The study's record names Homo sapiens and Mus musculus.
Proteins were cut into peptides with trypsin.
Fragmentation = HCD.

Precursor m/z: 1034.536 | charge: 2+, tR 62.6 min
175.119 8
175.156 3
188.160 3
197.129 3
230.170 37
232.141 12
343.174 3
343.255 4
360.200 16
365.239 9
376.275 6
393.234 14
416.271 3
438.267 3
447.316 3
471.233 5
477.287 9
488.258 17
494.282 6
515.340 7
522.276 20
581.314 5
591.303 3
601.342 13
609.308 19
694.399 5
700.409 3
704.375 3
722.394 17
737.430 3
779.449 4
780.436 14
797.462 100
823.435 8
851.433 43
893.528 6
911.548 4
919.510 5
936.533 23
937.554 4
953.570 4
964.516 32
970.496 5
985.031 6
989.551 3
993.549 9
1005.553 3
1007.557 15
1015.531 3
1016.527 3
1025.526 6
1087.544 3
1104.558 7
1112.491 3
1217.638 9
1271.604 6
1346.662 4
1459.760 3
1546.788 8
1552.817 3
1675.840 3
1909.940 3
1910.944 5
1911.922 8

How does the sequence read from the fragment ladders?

The 2+ precursor ion, m/z 1034.536, has neutral mass 2067.057 Da.

y-ion ladder, read starting at the C-terminus, from H2O plus a proton (19.018):
y1 175.119: +156.101 = R
y2 232.141: +57.022 = G
y3 360.200: +128.059 = Q
y4 488.258: +128.058 = Q
y5 601.342: +113.084 = L/I
y6 700.409: +99.067 = V
y7 797.462: +97.053 = P
y8 953.570: +156.108 = R
y9 1104.558: +150.988 = C(+47.98)
y10 1217.638: +113.080 = L/I
y12 1459.760: +242.122 = a gap that may be E + L/I (this step gives no order)
y13 1546.788: +87.028 = S
y14 1675.840: +129.052 = E
The whole peptide (MH+) lies 392.22 above the last y ion, matching Y with the terminal +229.16

b-ion series, N-terminus onward, starting at 1.007 (a proton):
b1 393.234: +392.227 = Y with the terminal +229.16
b2 522.276: +129.042 = E
b3 609.308: +87.032 = S
b4 722.394: +113.086 = L/I
b5 851.433: +129.039 = E
b6 964.516: +113.083 = L/I
b8 1271.604: +307.088 = a gap that may be C(+57.02) + F (this step gives no order)

We match the spectrum to [TMT6plex]-YESLELC[Trioxidation]RPVLQQGR, calculated mass 2067.062 Da. The masses do not tell L from I, so that choice is not read from the ladders.

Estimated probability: 0.90
Identified fragments:
- y1, 175.12
- PV internal, 197.13
- tag ion, 230.17
- y2, 232.14
- y3-NH3, 343.17
- y3, 360.20
- a1, 365.24
- b1, 393.23
- PVLQ internal, 438.27
- y4-NH3, 471.23
- y8²⁺, 477.29
- y4, 488.26
- a2, 494.28
- b2, 522.28
- a3, 581.31
- b3-H2O, 591.30
- y5, 601.34
- b3, 609.31
- a4, 694.40
- y6, 700.41
- b4-H2O, 704.38
- b4, 722.39
- y7-NH3, 780.44
- y7, 797.46
- a5, 823.44
- b5, 851.43
- y8-NH3, 936.53
- y8, 953.57
- b6, 964.52
- precursor-H2O²⁺, 1025.53
- y9-NH3, 1087.54
- y9, 1104.56
- y10, 1217.64
- b8, 1271.60
- y12, 1459.76
- y13, 1546.79
- y14, 1675.84